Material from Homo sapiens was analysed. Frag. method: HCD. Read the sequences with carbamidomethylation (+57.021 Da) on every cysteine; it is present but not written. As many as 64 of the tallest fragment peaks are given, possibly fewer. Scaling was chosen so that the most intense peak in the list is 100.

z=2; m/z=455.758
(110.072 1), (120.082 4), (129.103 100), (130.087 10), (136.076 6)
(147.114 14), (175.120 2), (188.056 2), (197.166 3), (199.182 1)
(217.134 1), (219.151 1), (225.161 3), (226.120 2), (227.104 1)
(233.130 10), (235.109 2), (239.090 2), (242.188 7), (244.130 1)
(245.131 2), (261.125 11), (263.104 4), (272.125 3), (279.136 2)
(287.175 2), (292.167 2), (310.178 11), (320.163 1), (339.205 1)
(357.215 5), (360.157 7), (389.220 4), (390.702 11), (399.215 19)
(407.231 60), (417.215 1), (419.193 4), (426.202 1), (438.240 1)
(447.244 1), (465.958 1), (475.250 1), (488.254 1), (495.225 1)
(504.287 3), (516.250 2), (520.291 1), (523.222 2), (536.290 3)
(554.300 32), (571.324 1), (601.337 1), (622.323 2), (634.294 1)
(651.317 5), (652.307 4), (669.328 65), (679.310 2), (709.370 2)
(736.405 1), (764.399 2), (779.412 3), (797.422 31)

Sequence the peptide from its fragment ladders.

Precursor m/z = 455.758, charge = 2+, neutral mass = 909.501 Da.

y ladder as read from the C-terminus, with water plus a proton (19.018) as the base:
y1 147.114: +128.096 = K
y2 310.178: +163.064 = Y
y3 407.231: +97.053 = P
y4 554.300: +147.069 = F
y5 669.328: +115.028 = D
y6 797.422: +128.094 = K
MH+ minus the last y ion: 113.09 = L/I

Take a proton (1.007) as the start and read the b series from the N-terminus:
b2 242.188: +241.181 = perhaps K + L/I (order unknown)
b3 357.215: +115.027 = D
b4 504.287: +147.072 = F
b5 601.337: +97.050 = P
b6 764.399: +163.062 = Y
Remainder from the last b ion to MH+ minus water: 128.10 = K

LKDFPYK is the matched peptide, and its calculated mass is 909.496 Da. The mass differences alone cannot distinguish L from I.

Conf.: very high, 99%
Peak identities: 120.082 (F immonium), 129.103 (y1-H2O), 130.087 (y1-NH3), 136.076 (Y immonium), 147.114 (y1), 217.134 (internal FP-CO), 225.161 (b2-NH3), 233.130 (internal PY-CO), 235.109 (internal DF-CO), 242.188 (b2), 244.130 (b4-NH3 2+), 245.131 (internal FP), 261.125 (internal PY), 263.104 (internal DF), 292.167 (b5-H2O 2+), 310.178 (y2), 339.205 (b3-H2O), 357.215 (b3), 360.157 (internal DFP), 389.220 (y3-H2O), 390.702 (y6-NH3 2+), 399.215 (y6 2+), 407.231 (y3), 447.244 (prec-NH3 2+), 488.254 (internal KDFP), 504.287 (b4), 523.222 (internal DFPY), 536.290 (y4-H2O), 554.300 (y4), 601.337 (b5), 651.317 (y5-H2O), 652.307 (y5-NH3), 669.328 (y5), 736.405 (a6), 764.399 (b6), 779.412 (y6-H2O), 797.422 (y6)